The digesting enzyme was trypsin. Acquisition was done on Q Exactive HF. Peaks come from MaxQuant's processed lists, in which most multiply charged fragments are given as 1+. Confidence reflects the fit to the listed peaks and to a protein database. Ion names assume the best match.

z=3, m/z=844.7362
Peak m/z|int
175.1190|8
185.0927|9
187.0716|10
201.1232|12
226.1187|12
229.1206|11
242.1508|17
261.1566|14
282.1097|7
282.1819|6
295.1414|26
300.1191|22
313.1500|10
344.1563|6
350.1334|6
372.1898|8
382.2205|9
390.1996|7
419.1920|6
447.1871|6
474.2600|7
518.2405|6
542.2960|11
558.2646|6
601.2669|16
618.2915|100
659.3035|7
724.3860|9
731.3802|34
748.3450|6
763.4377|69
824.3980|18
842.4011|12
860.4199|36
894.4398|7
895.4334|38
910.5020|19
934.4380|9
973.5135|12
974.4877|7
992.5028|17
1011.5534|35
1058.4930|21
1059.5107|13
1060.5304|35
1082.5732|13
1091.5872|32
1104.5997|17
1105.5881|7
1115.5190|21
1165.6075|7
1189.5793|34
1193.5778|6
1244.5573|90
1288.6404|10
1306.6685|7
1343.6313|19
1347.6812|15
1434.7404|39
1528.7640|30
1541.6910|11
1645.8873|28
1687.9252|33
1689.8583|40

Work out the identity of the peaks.
DA internal (187.0716) | SI internal (201.1232) | EV internal (229.1206) | y2+ (261.1566) | DAY internal (350.1334) | y3-H2O+ (372.1898) | y3+ (390.1996) | b9++ (558.2646) | y5-NH3+ (601.2669) | y5+ (618.2915) | y6+ (731.3802) | b6+ (824.3980) | y7-H2O+ (842.4011) | y7+ (860.4199) | b7+ (895.4334) | y8+ (973.5135) | b8+ (1058.4930) | y9+ (1060.5304) | b9+ (1115.5190) | y10+ (1189.5793) | b10+ (1244.5573) | y11+ (1288.6404) | b11+ (1343.6313) | b13-H2O+ (1541.6910)

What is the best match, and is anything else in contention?
IREYFDAYGEVESIELPMENK
Confidence: 99%

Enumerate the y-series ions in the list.
y2, y3, y5, y6, y7, y8, y9, y10 and y11.

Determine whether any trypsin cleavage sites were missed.
1 in total, after R2.

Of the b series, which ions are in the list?
b6, b7, b8, b9, b10 and b11.